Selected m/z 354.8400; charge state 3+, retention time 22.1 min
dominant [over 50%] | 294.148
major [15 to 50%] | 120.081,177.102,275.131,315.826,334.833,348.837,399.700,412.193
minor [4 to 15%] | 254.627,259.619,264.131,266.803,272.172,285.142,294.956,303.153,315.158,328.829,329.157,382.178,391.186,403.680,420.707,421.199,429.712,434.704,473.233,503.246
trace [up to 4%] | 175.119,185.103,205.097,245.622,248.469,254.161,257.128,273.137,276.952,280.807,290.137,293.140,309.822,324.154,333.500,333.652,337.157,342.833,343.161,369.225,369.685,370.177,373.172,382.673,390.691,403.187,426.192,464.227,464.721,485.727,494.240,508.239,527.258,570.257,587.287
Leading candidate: unknown
Observed mass: 1061.498 Da

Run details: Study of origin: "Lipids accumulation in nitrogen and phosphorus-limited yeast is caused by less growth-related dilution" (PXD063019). Species listed for the study: Yarrowia lipolytica and Rhodotorula toruloides. Conditions of this sample: strain: IFO0880; material: cells; method: label-free data-dependent acquisition, Orbitrap Fusion Lumos. The sample was digested using trypsin. Fragmentation was carried out by HCD.